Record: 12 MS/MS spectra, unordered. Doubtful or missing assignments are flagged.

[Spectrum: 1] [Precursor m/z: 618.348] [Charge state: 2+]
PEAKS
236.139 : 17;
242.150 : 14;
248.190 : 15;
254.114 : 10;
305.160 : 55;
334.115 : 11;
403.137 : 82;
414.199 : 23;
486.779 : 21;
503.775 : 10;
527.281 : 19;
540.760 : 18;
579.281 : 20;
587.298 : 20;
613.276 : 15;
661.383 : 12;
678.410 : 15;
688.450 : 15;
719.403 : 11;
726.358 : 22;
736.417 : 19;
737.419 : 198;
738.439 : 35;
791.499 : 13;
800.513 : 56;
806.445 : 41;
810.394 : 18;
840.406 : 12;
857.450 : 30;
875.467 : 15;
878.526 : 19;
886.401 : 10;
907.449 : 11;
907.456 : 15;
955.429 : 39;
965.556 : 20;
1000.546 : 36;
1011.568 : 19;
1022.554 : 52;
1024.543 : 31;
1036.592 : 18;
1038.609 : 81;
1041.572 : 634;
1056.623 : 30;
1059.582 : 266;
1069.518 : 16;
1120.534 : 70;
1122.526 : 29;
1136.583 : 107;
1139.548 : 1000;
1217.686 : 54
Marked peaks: {"254.114": "b3-NH3", "661.383": "y6-NH3", "678.410": "y6", "791.499": "y7", "878.526": "y8", "965.556": "y9", "1036.592": "y10"}
Proposed peptide: QAASSLQQASLK[Label:2H(4)], 0.90
Formula: C51H86[2H]4N16O19 | Cleavages seen: 5 of 11 | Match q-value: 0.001 | Protein's organism: Homo sapiens

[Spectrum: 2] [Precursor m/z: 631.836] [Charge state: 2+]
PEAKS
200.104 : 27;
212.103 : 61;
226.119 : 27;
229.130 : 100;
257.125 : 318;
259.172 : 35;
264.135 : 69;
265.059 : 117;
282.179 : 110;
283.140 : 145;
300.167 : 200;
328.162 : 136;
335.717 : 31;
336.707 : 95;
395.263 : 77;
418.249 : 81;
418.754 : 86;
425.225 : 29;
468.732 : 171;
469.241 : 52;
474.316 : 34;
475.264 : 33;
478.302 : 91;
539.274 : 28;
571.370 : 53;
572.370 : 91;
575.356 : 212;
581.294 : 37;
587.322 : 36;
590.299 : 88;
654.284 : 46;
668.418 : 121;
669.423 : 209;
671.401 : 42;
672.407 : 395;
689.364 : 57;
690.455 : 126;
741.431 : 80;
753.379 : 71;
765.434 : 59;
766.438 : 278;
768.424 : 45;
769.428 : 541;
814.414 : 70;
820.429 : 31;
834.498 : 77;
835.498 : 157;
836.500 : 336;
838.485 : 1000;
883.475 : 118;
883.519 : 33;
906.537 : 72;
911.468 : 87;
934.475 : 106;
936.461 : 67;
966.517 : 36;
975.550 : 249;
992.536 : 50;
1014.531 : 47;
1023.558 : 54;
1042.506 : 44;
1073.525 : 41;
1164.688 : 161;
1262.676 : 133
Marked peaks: {"259.172": "b3-H3PO4", "282.179": "y2", "395.263": "y3", "690.455": "y6", "883.519": "b9-H3PO4", "906.537": "y8", "975.550": "y9-H3PO4", "1073.525": "y9", "1262.676": "prec"}
Proposed peptide: GK[Label:2H(4)]S[Phospho]SEPVVIMK[Label:2H(4)], 0.65 / GK[Label:2H(4)]SS[Phospho]EPVVIMK[Label:2H(4)], 0.10
Positional isomers that this scan does not fully resolve.

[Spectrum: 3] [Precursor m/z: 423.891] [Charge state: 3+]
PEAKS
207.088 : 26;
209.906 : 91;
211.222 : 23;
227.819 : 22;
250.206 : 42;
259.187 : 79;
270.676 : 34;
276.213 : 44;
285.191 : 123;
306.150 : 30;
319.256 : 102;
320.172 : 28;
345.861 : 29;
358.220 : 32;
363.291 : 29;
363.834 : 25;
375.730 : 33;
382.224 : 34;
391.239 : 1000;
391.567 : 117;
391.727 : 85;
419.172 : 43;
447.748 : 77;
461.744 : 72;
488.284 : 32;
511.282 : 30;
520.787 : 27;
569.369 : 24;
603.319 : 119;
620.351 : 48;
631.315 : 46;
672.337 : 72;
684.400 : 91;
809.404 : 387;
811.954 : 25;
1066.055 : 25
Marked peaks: {"250.206": "y2", "259.187": "b2-NH3", "276.213": "b2", "285.191": "y5-H3PO4++", "363.291": "y3", "391.239": "b3", "461.744": "b8-H3PO4++", "511.282": "b9-H3PO4++", "569.369": "y5-H3PO4", "603.319": "b5", "672.337": "b6-H3PO4", "684.400": "y6-H3PO4", "809.404": "b7-H3PO4"}
Proposed peptide: LR[Label:13C(6)]DPDS[Phospho]HIVK[Label:2H(4)], 0.99
Formula: C45[13C]6H83[2H]4N16O19P | Cleavages seen: 5 of 9 | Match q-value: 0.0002 | Protein's organism: Homo sapiens

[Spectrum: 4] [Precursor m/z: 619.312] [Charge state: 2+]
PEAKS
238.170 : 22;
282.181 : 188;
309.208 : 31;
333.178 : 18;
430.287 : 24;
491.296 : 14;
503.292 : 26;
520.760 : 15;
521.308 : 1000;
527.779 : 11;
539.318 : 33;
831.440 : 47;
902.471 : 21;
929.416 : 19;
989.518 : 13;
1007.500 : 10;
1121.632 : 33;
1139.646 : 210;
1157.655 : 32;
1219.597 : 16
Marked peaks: {"238.170": "y2", "309.208": "y3", "430.287": "b4-H3PO4", "831.440": "b8-H3PO4", "902.471": "b9-H3PO4", "929.416": "b8", "989.518": "b10-H3PO4"}
Proposed peptide: IR[Label:13C(6)]AT[Phospho]QTGDASK[Label:2H(4)], 0.70 / IR[Label:13C(6)]ATQT[Phospho]GDASK[Label:2H(4)], 0.20
Positional isomers that this scan does not fully resolve.
Protein's organism: Homo sapiens

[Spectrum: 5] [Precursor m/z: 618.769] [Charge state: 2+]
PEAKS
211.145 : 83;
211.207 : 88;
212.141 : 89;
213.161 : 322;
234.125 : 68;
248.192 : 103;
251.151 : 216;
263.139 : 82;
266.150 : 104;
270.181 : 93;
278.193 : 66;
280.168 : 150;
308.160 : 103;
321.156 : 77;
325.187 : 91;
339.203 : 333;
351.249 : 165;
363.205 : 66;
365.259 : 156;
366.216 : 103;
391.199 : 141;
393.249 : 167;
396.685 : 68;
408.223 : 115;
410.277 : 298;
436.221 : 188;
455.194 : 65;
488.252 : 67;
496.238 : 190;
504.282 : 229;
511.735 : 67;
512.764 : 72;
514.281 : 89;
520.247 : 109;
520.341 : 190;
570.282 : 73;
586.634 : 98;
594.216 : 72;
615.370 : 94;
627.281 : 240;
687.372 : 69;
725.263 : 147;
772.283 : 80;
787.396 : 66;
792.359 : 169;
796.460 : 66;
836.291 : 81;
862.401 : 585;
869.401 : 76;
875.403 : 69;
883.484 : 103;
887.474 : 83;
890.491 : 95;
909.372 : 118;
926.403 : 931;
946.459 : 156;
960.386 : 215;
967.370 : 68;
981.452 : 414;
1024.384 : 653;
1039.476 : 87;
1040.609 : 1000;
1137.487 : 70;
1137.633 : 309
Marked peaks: {"213.161": "b2", "270.181": "b3", "366.216": "b4-H2O", "496.238": "y4-H3PO4", "520.247": "y9-H3PO4++", "594.216": "y4", "627.281": "y5-H3PO4", "725.263": "y5", "836.291": "y6-NH3", "869.401": "y7-H3PO4", "926.403": "y8-H3PO4", "960.386": "y8-CH4SO", "967.370": "y7", "1024.384": "y8", "1039.476": "y9-H3PO4", "1137.487": "y9"}
Proposed peptide: VLGNQMM[Oxidation]S[Phospho]EK[Label:2H(4)], 0.98
Formula: C46H78[2H]4N13O20PS2 | Cleavages seen: 5 of 9 | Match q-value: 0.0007 | Protein's organism: Homo sapiens

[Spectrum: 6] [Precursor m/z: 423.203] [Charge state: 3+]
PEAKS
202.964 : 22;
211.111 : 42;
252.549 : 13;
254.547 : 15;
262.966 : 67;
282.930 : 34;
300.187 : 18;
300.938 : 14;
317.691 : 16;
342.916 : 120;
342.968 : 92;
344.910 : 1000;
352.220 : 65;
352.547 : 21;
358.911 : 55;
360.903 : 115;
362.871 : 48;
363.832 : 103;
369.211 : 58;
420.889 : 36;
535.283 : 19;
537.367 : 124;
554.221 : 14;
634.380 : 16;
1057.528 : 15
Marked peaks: {"300.187": "b2", "352.220": "y6-H3PO4++", "369.211": "b3-H3PO4", "537.367": "y4"}
Proposed peptide: R[Label:13C(6)]HS[Phospho]PS[Phospho]PR[Label:13C(6)]PR[Label:13C(6)], 0.80

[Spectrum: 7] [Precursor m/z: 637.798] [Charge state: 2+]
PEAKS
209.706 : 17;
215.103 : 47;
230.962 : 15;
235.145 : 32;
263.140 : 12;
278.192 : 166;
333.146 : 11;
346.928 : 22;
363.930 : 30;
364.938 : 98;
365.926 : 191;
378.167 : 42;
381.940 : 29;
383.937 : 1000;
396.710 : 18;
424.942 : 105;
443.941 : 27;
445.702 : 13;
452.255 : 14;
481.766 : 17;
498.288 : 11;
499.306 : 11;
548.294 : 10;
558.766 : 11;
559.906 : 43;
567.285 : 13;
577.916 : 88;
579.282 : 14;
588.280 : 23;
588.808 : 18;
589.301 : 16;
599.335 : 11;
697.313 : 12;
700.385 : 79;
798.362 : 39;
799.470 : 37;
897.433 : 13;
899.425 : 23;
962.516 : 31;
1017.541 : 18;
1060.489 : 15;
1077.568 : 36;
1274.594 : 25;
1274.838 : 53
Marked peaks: {"215.103": "b2", "278.192": "y2", "378.167": "b3", "481.766": "y8-H3PO4++", "498.288": "y4-H3PO4", "588.808": "prec-H3PO4++", "599.335": "y5-H3PO4", "697.313": "y5", "700.385": "y6-H3PO4", "798.362": "y6", "897.433": "y7", "899.425": "b8-H3PO4", "962.516": "y8-H3PO4", "1060.489": "y8", "1274.594": "prec"}
Proposed peptide: DVYVTTHT[Phospho]PR[Label:13C(6)], 0.90 / DVYVTT[Phospho]HTPR[Label:13C(6)], 0.10
Positional isomers that this scan does not fully resolve.
Formula: C46[13C]6H82N15O20P | Cleavages seen: 5 of 9 | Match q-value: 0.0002 | Protein's organism: Homo sapiens

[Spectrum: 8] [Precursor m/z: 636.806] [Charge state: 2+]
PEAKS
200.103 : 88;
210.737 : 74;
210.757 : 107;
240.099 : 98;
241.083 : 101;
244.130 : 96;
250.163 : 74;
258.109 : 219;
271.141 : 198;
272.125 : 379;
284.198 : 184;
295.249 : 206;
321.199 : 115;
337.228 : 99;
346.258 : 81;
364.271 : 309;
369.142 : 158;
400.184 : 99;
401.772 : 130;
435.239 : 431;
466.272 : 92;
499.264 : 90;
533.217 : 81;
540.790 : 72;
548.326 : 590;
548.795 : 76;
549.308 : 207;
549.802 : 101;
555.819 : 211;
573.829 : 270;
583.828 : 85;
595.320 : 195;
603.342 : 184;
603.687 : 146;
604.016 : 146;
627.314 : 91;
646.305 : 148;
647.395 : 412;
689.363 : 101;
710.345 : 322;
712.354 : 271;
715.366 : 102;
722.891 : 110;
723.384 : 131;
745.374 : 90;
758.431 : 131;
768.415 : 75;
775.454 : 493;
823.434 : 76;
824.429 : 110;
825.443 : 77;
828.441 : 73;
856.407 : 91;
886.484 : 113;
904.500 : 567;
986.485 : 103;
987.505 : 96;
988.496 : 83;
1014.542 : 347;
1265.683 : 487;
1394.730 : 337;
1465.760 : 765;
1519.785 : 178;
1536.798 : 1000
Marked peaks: {"250.163": "y2-H3PO4", "271.141": "b3", "321.199": "y3-H3PO4", "400.184": "b4", "435.239": "y4-H3PO4", "533.217": "y4", "548.326": "y5-H3PO4", "627.314": "b6", "646.305": "y5", "647.395": "y6-H3PO4", "745.374": "y6", "775.454": "y7-H3PO4", "856.407": "y7-NH3", "904.500": "y8-H3PO4"}
Proposed peptide: AAQEQVLNAS[Phospho]R[Label:13C(6)], 0.99
Formula: C42[13C]6H84N17O21P | Cleavages seen: 5 of 10 | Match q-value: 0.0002 | Protein's organism: Homo sapiens

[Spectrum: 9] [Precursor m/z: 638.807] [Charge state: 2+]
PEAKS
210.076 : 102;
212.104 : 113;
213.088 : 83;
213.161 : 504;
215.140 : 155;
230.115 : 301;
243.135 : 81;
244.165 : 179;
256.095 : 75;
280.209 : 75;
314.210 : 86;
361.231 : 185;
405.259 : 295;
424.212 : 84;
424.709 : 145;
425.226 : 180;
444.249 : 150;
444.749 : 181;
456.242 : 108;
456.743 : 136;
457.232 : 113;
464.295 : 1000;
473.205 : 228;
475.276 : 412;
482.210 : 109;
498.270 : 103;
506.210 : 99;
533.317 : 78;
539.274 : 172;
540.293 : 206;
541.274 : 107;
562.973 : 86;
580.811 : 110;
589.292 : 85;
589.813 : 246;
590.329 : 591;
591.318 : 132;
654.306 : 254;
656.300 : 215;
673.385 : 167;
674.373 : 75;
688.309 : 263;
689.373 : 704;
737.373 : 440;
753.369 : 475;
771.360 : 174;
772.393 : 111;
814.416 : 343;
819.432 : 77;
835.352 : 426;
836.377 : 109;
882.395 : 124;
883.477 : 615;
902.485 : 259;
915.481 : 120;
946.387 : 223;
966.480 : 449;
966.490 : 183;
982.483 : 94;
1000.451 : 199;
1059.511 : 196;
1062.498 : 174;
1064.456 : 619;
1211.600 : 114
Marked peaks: {"213.161": "b2", "280.209": "y2", "314.210": "b3", "464.295": "y4", "473.205": "y8-H2O++", "482.210": "y8++", "533.317": "y5-H3PO4", "688.309": "y6", "737.373": "y7-H3PO4", "835.352": "y7", "946.387": "y8-NH3", "966.480": "y9-H3PO4", "1064.456": "y9"}
Proposed peptide: VLTQM[Oxidation]GS[Phospho]PSVR[Label:13C(6)], 0.99
Formula: C43[13C]6H88N15O20PS | Cleavages seen: 6 of 10 | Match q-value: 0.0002 | Protein's organism: Homo sapiens

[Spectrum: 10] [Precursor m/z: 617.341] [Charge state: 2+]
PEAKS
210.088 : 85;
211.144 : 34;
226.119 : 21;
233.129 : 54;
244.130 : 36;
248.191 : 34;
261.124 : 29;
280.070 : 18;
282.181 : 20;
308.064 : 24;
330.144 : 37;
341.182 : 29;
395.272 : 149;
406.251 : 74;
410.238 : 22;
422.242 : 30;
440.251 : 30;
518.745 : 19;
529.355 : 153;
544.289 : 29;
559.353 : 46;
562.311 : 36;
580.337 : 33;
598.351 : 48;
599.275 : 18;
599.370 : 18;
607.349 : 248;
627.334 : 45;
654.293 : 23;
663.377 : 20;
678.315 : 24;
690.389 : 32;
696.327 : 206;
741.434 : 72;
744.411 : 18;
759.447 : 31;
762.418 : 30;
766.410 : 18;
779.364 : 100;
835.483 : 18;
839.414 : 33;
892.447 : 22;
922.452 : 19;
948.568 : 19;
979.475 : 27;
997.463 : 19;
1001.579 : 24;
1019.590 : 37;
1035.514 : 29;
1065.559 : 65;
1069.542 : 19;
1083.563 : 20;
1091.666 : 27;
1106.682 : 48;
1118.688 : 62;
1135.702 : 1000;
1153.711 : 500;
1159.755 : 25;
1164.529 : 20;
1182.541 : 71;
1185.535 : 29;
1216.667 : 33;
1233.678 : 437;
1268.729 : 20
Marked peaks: {"395.272": "y3", "529.355": "b5-H3PO4", "607.349": "y5", "627.334": "b5", "690.389": "y6-H3PO4", "741.434": "b7-H3PO4", "839.414": "b7", "922.452": "b8-H2O", "1035.514": "b9-H2O", "1233.678": "prec"}
Proposed peptide: GILR[Label:13C(6)]T[Phospho]PDTIR[Label:13C(6)], 0.60

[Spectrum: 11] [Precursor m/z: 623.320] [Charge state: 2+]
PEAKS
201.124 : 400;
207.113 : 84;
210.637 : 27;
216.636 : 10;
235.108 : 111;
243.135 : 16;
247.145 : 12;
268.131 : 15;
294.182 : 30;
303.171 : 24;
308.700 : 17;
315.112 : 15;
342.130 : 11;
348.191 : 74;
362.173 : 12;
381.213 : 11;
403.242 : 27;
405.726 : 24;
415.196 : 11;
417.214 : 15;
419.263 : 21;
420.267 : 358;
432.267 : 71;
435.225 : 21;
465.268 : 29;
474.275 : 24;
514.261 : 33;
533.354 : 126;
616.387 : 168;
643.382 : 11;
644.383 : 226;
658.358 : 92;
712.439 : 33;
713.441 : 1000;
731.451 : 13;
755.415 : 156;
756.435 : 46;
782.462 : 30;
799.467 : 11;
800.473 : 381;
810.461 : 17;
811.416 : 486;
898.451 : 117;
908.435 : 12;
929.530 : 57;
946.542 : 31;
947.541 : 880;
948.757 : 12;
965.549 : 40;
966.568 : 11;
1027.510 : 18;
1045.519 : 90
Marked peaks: {"201.124": "b2", "207.113": "int. FS-CO", "235.108": "int. FS", "247.145": "int. VF", "308.700": "y6-H3PO4++", "348.191": "b3", "403.242": "y4-NH3", "417.214": "b4-H2O", "420.267": "y4", "435.225": "b4", "474.275": "y9-H3PO4++", "533.354": "y5", "616.387": "y6-H3PO4", "713.441": "y7-H3PO4", "800.473": "y8-H3PO4", "811.416": "y7", "898.451": "y8", "947.541": "y9-H3PO4", "1027.510": "y9-H2O", "1045.519": "y9"}
Proposed peptide: TVFSPT[Phospho]LPAAR[Label:13C(6)], 0.99
Formula: C47[13C]6H87N14O18P | Cleavages seen: 5 of 10 | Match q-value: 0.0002 | Protein's organism: Homo sapiens

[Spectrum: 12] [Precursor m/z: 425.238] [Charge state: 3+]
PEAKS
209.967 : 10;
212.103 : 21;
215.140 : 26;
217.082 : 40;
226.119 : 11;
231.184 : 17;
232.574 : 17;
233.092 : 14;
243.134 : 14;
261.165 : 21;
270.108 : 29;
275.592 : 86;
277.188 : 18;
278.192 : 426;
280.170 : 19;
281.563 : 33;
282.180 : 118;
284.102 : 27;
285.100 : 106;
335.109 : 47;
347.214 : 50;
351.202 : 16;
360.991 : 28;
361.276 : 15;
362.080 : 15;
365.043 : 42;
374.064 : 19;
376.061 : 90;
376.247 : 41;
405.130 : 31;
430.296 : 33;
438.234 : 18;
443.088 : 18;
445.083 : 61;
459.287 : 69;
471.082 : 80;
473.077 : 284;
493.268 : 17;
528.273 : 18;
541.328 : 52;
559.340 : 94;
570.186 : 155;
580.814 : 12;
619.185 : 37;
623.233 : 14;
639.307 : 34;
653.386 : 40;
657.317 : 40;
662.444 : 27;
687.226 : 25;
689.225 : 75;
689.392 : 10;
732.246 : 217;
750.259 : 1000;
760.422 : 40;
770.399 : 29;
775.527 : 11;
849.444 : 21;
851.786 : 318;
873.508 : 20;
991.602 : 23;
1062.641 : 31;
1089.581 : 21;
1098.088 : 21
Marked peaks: {"376.247": "y3", "459.287": "y4-H3PO4", "493.268": "y8-NH3++", "580.814": "y10++", "662.444": "y6-H3PO4", "689.392": "y5", "760.422": "y6", "775.527": "y7-H3PO4", "873.508": "y7", "991.602": "y9-H3PO4", "1062.641": "y10-H3PO4", "1089.581": "y9"}
Proposed peptide: LASELAK[Label:2H(4)]T[Phospho]PQK[Label:2H(4)], 0.90
Formula: C52H85[2H]8N14O20P | Cleavages seen: 6 of 10 | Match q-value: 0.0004 | Protein's organism: Homo sapiens

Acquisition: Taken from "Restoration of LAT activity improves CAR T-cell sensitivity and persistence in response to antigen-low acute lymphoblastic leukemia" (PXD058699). The sample derives from Homo sapiens. The protein sample was treated with trypsin for digestion. The instrument used was Q Exactive HF-X. Where isotope peaks gave a fragment's charge, it was converted to its singly charged m/z.